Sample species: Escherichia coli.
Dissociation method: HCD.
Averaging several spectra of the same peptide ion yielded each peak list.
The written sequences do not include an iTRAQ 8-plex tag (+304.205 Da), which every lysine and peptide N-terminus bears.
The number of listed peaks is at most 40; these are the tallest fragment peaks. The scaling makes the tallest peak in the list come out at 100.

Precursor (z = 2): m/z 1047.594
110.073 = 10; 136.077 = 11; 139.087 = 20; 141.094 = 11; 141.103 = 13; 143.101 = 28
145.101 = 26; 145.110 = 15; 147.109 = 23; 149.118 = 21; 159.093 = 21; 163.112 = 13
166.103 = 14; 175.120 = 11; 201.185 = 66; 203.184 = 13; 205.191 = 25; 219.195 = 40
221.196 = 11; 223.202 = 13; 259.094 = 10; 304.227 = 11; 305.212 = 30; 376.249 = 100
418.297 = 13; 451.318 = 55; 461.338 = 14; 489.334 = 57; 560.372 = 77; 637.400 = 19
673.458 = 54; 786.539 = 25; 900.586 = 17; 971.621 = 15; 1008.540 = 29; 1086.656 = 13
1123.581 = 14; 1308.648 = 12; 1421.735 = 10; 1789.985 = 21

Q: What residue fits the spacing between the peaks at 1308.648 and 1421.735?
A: The separation is 113.087, consistent with leucine or isoleucine (L/I) at residue mass 113.084.

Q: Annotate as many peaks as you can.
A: immonium W (159.093); whole tag (305.212); b1 (376.249); y1 (451.318); a2 (461.338); b2 (489.334); b3 (560.372); y2 (637.400); b4 (673.458); b5 (786.539); b6 (900.586); b7 (971.621); y6 (1008.540); b8 (1086.656); y7 (1123.581); y9 (1308.648); y10 (1421.735)

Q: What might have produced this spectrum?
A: ALALLNAN(+0.98)GENAWK
Assignment confidence: 99%